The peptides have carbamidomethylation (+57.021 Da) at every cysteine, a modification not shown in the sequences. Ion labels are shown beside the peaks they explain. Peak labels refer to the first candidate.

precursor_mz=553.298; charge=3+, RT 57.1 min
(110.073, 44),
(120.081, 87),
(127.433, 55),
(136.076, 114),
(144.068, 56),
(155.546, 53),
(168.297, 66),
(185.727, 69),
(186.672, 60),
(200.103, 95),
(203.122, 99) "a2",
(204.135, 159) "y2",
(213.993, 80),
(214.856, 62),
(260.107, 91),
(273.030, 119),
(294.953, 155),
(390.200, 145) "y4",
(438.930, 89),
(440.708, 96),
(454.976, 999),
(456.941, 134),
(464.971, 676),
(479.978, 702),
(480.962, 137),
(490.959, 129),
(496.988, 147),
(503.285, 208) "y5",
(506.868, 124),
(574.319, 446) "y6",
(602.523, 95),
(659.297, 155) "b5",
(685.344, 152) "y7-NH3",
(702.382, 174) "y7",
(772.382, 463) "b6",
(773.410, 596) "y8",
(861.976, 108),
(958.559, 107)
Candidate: VMQWNILAQALGEGK
Confidence: 0.99
Competing matches: none in contention
Bond coverage: 8 of 14
Source protein: Nocturnin (NOCT, Q9UK39)
Position in protein: 145-159
Protein's organism: Homo sapiens
Residues whose order the peaks leave open: V1-N5, G12-E13, G14-K15

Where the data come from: The sample was taken from Homo sapiens. The proteins underwent trypsin digestion. Acquired with HCD fragmentation.